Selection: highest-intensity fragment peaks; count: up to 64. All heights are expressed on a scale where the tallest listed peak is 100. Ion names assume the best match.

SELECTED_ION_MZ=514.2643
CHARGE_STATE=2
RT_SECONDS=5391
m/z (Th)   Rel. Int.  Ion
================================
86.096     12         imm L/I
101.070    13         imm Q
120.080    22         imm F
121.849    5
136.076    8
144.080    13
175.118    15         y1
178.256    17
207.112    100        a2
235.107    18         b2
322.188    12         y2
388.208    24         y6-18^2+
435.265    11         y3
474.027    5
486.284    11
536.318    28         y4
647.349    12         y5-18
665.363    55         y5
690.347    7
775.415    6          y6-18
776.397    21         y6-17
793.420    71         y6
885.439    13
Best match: SFQETLFR - very high
PTMs: none; Precursor error: +0.6 ppm; Bond coverage: 6 of 7; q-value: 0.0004

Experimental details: Experimental condition: organism: Saccharomyces cerevisiae. The enzyme used for digestion was trypsin. Peptide fragmentation: HCD.